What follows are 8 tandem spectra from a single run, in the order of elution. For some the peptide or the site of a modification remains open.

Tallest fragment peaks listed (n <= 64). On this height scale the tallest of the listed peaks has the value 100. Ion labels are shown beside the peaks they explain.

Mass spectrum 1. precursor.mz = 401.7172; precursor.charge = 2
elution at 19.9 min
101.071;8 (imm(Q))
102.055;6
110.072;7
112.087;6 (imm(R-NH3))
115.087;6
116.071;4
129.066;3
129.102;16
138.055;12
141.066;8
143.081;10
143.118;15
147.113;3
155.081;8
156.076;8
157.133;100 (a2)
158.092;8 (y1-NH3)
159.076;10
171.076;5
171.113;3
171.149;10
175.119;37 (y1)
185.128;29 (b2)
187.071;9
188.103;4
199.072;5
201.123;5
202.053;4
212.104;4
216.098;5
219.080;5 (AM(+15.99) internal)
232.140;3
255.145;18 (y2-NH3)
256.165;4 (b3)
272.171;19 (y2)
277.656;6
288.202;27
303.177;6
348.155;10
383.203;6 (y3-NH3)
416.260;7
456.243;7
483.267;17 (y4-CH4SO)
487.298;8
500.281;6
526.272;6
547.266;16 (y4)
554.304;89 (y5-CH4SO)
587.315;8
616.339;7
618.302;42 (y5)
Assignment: ALAM(+15.99)QPR (50%)
Precursor neutral mass: 801.420 Da

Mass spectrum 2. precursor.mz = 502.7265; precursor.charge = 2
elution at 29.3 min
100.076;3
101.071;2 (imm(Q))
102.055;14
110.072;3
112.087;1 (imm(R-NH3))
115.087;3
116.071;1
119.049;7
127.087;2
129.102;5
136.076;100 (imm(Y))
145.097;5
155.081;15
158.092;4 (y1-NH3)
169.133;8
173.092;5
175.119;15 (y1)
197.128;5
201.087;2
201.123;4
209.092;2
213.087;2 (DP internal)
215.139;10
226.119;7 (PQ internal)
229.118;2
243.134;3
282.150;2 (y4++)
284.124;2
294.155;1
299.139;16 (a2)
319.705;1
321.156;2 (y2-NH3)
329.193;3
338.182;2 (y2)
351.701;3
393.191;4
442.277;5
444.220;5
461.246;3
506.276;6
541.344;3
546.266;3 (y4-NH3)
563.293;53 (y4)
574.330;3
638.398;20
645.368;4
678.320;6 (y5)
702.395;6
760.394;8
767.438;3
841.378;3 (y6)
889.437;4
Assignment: YYDPQYR (90%)
PTMs: none | Theoretical neutral mass: 1003.4399 Da | Precursor neutral mass: 1003.438 Da
Probably co-isolated: IEDALNATR [z=2] - b2 at 243.13, y4 at 461.25, y5 at 574.33, y6 at 645.37, y7 at 760.39, y8 at 889.44

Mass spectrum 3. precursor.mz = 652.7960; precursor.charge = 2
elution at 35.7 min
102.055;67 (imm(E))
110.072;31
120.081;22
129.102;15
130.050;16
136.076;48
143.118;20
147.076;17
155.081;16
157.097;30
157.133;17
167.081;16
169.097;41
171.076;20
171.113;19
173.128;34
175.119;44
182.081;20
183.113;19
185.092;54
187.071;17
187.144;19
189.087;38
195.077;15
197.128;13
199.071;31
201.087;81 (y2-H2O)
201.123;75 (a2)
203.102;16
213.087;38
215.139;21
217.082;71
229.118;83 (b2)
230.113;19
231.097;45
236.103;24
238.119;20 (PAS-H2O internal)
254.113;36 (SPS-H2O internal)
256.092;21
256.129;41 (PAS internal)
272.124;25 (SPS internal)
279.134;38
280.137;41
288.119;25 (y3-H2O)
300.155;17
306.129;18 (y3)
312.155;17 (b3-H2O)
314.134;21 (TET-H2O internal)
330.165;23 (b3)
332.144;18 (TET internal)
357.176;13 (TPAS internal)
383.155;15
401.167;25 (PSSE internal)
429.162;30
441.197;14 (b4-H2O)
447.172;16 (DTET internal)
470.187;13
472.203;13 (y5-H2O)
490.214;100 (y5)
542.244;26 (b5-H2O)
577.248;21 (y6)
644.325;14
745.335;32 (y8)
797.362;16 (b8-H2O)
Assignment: LDTETPASPSSEA (95%)
PTMs: none | Theoretical neutral mass: 1303.5780 Da | Protein match: Peptide methionine sulfoxide reductase MsrB (msrB, Q31L49) | Precursor neutral mass: 1303.577 Da

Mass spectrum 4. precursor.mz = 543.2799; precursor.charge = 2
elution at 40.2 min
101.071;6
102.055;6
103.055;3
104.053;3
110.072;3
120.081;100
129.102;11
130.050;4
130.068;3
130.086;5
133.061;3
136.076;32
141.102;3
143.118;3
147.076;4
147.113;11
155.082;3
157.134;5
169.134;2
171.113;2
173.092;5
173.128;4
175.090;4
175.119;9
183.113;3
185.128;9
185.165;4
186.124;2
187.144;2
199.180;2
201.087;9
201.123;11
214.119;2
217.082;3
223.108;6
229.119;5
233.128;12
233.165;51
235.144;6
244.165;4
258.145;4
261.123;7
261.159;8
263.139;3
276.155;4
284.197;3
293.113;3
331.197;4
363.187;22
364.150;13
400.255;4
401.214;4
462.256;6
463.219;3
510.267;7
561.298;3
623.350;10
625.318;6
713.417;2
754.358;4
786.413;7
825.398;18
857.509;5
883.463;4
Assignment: unidentified
Precursor neutral mass: 1084.545 Da

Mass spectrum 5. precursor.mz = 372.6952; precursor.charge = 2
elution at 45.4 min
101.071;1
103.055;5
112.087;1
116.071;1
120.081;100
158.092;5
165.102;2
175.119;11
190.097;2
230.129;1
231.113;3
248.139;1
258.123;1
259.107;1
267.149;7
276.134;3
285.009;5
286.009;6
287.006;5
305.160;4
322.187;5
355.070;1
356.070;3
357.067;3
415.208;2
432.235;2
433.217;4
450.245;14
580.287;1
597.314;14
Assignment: none found
Precursor neutral mass: 743.376 Da

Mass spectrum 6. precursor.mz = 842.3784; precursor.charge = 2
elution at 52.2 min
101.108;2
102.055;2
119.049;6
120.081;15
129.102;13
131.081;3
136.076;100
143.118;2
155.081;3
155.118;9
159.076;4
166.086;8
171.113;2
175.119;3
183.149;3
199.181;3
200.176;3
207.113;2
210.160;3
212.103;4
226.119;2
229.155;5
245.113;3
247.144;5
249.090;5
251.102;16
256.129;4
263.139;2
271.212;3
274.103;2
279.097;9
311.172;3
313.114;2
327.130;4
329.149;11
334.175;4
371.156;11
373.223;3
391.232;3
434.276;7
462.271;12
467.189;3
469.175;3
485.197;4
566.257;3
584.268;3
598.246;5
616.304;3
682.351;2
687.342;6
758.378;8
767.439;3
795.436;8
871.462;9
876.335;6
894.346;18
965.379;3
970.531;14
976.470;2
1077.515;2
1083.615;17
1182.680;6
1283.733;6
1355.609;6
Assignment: no reliable match
Precursor neutral mass: 1682.742 Da

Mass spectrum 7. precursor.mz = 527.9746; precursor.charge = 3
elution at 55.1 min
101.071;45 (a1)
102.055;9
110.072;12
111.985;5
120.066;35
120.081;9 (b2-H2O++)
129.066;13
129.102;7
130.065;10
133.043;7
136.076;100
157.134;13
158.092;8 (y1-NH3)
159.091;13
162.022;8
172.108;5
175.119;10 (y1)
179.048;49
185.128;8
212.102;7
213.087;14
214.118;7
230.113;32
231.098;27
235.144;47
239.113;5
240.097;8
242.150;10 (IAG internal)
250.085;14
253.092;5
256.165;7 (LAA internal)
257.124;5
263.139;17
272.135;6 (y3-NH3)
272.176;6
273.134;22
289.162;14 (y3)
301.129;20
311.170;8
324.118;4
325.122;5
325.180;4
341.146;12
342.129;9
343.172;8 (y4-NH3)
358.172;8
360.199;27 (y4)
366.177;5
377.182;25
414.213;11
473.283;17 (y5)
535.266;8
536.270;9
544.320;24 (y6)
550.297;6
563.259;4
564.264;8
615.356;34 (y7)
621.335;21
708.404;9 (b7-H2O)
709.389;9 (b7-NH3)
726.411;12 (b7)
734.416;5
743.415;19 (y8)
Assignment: QKVDLAAIQAAIAGGR (99%)
PTMs: none | Theoretical neutral mass: 1580.8998 Da | Protein match: Phosphoglucomutase (Synpcc7942_1268, Q31NS1) | Precursor neutral mass: 1580.902 Da

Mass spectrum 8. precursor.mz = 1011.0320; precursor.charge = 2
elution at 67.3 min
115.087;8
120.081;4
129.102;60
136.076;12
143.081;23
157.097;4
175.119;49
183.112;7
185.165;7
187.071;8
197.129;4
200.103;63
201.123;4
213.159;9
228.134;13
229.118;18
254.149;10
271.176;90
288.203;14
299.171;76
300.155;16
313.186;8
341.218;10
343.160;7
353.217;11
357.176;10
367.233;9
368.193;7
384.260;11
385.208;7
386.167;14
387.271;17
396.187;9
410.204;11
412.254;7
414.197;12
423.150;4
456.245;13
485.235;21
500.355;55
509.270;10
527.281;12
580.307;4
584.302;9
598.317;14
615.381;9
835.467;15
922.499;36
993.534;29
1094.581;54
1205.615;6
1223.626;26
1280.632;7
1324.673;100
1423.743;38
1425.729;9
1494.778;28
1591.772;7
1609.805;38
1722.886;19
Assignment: not identified
Precursor neutral mass: 2020.049 Da

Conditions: The sample is from Synechococcus elongatus PCC 7942 = FACHB-805. Sample conditions: strain: PCC 7942; material: isolated thylakoid membranes; genotype: wild type; medium: BG11; treatment: growth light (40 µmol photons m-2 s-1); time: 14 days. Enzymatic digestion was performed using trypsin. MS used: Q Exactive.